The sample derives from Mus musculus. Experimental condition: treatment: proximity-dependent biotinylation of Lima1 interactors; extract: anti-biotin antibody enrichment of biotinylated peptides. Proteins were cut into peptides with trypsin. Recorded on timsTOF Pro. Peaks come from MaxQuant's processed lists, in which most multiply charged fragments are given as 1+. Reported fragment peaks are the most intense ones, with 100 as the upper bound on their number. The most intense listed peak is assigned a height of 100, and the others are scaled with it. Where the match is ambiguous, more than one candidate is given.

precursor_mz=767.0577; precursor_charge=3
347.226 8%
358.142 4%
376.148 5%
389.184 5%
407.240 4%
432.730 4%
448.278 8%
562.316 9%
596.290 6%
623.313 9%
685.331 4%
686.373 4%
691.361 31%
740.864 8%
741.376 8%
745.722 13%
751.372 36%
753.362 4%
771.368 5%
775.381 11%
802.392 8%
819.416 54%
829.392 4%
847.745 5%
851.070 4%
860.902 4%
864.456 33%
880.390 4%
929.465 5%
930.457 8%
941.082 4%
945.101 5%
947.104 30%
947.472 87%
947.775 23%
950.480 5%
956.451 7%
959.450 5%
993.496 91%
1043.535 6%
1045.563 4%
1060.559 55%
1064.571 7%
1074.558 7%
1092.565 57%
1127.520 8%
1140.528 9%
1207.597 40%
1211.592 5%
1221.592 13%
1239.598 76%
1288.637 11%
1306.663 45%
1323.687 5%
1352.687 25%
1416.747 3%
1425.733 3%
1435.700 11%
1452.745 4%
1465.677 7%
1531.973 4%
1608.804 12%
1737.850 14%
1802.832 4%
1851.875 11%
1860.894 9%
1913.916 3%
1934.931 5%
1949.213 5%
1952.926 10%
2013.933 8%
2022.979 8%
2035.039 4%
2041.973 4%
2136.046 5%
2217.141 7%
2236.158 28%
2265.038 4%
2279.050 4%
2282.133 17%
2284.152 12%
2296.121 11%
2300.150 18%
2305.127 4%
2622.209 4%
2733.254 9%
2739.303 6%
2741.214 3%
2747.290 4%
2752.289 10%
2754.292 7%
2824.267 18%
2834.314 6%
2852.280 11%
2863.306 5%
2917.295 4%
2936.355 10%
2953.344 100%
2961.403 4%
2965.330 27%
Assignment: VGHLSEGAIEVM[Oxidation]IQQENTSIK
Match confidence: high, 99%
Runners-up: nothing close
PTMs: oxidation on M12 | Theoretical neutral mass: 2298.1526 Da | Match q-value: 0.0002 | Neutral mass: 2298.151 Da | Order not shown by the fragments: V1-L4, S5-E6, G7-A8, S19-K21
Fragment ions: 347.226 y3, 389.184 int(M[Oxidation]IQ), 407.240 b4, 432.730 b9 2+, 448.278 y4, 562.316 y5, 623.313 b6, 691.361 y6, 740.864 b14 2+, 745.722 precursor-CH4SO 3+, 751.372 b8, 802.392 y7-NH3, 819.416 y7, 860.902 b16-NH3 2+, 864.456 b9, 929.465 y8-H2O, 930.457 y8-NH3, 947.472 y8, 993.496 b10, 1043.535 y9-NH3, 1060.559 y9, 1064.571 a11, 1074.558 b11-H2O, 1092.565 b11, 1207.597 y10, 1221.592 b12-H2O, 1239.598 b12, 1288.637 y11-H2O, 1306.663 y11, 1352.687 b13, 1416.747 b14-CH4SO, 1435.700 y12, 1608.804 b15, 1737.850 b16, 1851.875 b17, 1934.931 b18-H2O, 1952.926 b18, 2136.046 b20-NH3